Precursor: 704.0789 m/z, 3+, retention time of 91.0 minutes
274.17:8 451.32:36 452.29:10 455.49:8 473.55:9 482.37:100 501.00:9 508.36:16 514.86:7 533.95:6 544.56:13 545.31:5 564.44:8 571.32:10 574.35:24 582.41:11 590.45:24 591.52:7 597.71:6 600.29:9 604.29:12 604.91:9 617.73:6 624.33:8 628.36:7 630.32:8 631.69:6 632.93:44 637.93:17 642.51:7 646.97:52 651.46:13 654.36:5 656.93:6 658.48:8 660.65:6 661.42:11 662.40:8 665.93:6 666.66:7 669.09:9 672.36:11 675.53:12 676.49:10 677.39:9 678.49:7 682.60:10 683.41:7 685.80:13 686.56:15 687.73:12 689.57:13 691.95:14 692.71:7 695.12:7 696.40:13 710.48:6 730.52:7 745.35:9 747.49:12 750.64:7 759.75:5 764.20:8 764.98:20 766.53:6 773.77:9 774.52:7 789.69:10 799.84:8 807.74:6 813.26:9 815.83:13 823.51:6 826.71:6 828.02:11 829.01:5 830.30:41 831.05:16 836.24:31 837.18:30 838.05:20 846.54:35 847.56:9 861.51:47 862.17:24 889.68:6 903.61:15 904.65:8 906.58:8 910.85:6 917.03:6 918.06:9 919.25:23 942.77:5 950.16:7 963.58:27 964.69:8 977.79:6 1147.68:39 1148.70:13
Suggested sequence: [TMTpro]-ELSLVGPFPGLNMK[TMTpro]
ID confidence: 99%
Modified residues: a TMTpro tag on the N-terminus and a TMTpro tag on K14
Calculated monoisotopic mass: 2109.2153 Da
Error: -0.2 ppm
Intensity explained: 38%
Cleavages seen: 9 of 13
Protein: Probable serine carboxypeptidase CPVL (CPVL, Q9H3G5)
Position in protein: 59-72
Protein's organism: Homo sapiens
Precursor neutral mass: 2109.215 Da
Order taken from the database: E1-L4, P9-G10
What each peak is: y1 451.32, y1 isotope 452.29, y6++ 482.37, b7++ 501.00, b8++ 574.35, y2 582.41, y8++ 604.29, y9++ 632.93, b10++ 651.46, y10++ 682.60, y3 696.40, b4 747.49, b12++ 764.98, b13++ 830.30, b5 846.54, b5 isotope 847.56, b6 903.61, b6 isotope 904.65, y6 963.58, y6 isotope 964.69, b8 1147.68, b8 isotope 1148.70

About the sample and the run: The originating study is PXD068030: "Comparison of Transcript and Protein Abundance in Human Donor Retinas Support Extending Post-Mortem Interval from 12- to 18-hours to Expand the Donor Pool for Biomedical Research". Sample species: Homo sapiens. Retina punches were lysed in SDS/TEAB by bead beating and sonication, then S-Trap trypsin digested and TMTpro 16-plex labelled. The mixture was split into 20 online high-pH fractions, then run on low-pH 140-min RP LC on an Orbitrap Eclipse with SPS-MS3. Sample details: material: retina (macular punch inferior to fovea); mixed in multiplex: post-mortem interval 12 h and 18 h, 7 donors; fraction: high pH fraction 34% acetonitrile. Protein digestion was performed with trypsin. The spectra come from Orbitrap Eclipse, and fragmentation was by CID. Fragment masses are of low resolution, good to about 0.5 m/z.